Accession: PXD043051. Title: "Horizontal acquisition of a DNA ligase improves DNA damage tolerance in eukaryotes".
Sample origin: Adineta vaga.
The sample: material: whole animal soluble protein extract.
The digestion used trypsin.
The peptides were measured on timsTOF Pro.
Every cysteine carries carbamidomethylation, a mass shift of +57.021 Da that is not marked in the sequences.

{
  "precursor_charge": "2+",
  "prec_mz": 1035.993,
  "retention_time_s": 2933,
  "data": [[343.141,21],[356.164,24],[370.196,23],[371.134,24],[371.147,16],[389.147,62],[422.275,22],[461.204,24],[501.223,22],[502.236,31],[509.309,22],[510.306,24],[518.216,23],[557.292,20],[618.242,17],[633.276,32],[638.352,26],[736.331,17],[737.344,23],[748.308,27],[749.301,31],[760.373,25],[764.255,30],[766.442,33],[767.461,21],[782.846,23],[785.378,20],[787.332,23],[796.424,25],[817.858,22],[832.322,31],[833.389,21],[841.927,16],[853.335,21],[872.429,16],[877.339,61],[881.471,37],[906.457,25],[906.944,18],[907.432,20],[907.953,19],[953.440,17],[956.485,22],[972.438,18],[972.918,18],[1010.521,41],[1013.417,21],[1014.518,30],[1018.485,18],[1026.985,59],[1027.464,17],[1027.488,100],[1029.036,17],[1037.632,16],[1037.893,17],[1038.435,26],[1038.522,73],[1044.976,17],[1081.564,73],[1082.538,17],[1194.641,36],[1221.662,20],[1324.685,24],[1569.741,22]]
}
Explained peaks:
| m/z | ion |
|---|---|
| 422.275 | y3 |
| 509.309 | y4 |
| 638.352 | y5 |
| 766.442 | y6 |
| 881.471 | y7 |
| 1010.521 | y8 |
| 1081.564 | y9 |
| 1194.641 | y10 |
| 1569.741 | y13 |
| 785.378 | y13++ |
| 841.927 | y14++ |
| 906.457 | y15++ |
| 389.147 | b3 |
| 502.236 | b4 |
| 633.276 | b5 |
| 748.308 | b6 |
| 877.339 | b7 |
| 371.134 | b3-H2O |
| 1026.985 | p-H2O++ |
| 1027.488 | p-NH3++ |
Best match: CVELMDEIAEDKESFKK (prob. 99%)
Modifications: only the fixed ones
Calculated mass: 2069.9649 Da
Explained intensity: 44%
Bonds covered: 13 of 16
Precursor neutral mass: 2069.971 Da